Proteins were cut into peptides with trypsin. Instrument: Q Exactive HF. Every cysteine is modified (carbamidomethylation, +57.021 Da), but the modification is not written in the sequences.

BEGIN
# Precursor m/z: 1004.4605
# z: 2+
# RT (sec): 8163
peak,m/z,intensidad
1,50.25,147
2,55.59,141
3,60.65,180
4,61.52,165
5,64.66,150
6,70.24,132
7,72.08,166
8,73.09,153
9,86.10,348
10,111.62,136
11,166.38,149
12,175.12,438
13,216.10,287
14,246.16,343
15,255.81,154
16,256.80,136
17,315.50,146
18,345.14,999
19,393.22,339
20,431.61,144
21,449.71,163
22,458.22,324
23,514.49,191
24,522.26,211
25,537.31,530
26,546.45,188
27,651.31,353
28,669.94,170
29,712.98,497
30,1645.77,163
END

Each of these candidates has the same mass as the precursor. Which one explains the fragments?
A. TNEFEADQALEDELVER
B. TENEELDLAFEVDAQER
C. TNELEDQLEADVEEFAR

C
Ion matches (b and y): 3 for A, 2 for B and 8 for C.

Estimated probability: 99%
Ions assigned: 175.12 -> y1; 246.16 -> y2; 393.22 -> y3; 522.26 -> y4; 651.31 -> y5; 216.10 -> b2; 345.14 -> b3; 458.22 -> b4; 1645.77 -> y14-H2O; 72.08 -> imm(V); 86.10 -> imm(L/I)